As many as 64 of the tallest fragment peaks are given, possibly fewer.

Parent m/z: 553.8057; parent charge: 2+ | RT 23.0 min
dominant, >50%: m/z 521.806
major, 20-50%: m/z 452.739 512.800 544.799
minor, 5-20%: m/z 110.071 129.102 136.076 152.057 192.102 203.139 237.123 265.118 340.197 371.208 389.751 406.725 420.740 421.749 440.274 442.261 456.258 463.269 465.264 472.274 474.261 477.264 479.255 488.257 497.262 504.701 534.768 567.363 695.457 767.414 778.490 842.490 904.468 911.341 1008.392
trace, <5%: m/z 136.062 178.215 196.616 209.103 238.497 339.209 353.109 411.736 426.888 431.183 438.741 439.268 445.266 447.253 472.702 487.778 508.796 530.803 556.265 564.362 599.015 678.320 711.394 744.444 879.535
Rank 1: YTM(+15.99)KKVHAL - very high, 99%
Mass error: +1.3 ppm | Explained intensity: 60% | Cleavages seen: 8 of 8 | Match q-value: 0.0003 | From protein: Tissue factor pathway inhibitor (TFPI, P10646) | Species: Homo sapiens | Measured neutral mass: 1105.597 Da | Stretches of unproven order: none
Annotation: 110.071 [imm H], 136.076 [imm Y], 203.139 [y_2+], 237.123 [a_2+], 265.118 [b_2+], 340.197 [y_3+], 389.751 [y_7-CH4SO++], 421.749 [y_7++], 439.268 [y_4+], 440.274 [y_8-CH4SO++], 452.739 [b_7++], 463.269 [y_8-H2O++], 472.274 [y_8++], 479.255 [b_8-H2O++], 488.257 [b_8++], 521.806 [prec-CH4SO++], 544.799 [prec-H2O++], 567.363 [y_5+], 695.457 [y_6+], 767.414 [b_6+], 778.490 [y_7-CH4SO+], 842.490 [y_7+], 904.468 [b_7+]

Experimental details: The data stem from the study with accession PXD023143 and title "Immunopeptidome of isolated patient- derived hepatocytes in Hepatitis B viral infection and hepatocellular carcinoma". Sample species: Homo sapiens. Experimental condition: extract: HLA-I bound peptides (immunoprecipitation). The peptides went into the measurement without being digested by a protease. For these measurements the instrument was Orbitrap Fusion Lumos and fragmentation was done by HCD.